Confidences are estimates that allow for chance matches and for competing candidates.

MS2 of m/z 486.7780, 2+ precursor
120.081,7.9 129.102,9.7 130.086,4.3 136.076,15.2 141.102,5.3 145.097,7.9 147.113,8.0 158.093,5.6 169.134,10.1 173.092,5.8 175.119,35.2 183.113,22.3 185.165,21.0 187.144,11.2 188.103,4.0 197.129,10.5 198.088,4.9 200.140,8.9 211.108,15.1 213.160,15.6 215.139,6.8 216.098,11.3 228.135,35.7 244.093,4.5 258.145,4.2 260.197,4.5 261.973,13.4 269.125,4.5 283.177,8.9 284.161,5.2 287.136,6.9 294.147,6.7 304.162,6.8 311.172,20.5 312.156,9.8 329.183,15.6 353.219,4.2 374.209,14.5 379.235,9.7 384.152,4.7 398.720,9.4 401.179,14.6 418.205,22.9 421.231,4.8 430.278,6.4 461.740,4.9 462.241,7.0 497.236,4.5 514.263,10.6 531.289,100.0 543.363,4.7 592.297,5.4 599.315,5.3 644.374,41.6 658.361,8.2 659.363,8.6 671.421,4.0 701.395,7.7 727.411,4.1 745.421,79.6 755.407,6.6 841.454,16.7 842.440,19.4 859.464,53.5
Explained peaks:
mz,ion
175.119,y1
304.162,y2
418.205,y3
531.289,y4
644.374,y5
745.421,y6
859.464,y7
228.135,b2
329.183,b3
158.093,y1-NH3
287.136,y2-NH3
401.179,y3-NH3
514.263,y4-NH3
727.411,y6-H2O
841.454,y7-H2O
842.440,y7-NH3
421.231,y7-H2O++
211.108,b2-NH3
311.172,b3-H2O
312.156,b3-NH3
200.140,a2
187.144,internal-TI-CO
188.103,internal-NT-CO
197.129,internal-TI-H2O
198.088,internal-NT-H2O
215.139,internal-TI
216.098,internal-NT
244.093,internal-NE
Peptide call: INTILNER
Probability: 99%
Mods: none; Calculated monoisotopic mass: 971.5400 Da; Mass error: +1.5 ppm; Backbone bonds with an ion: 7 of 7; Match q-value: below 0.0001; Source protein: Large ribosomal subunit protein uL29 (rpmC, Q8RIG3); Protein positions: 53-60; Taxon: Fusobacterium nucleatum

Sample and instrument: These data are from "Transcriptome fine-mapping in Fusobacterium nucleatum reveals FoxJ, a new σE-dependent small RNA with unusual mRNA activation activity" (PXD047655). Source species: Fusobacterium nucleatum subsp. nucleatum ATCC 23726. Sample details: strain: ATCC 23726; material: cells; genome: NZ_CP028109.1. Proteins were subjected to digestion with trypsin. Instrument: Orbitrap Fusion (fragmentation by HCD).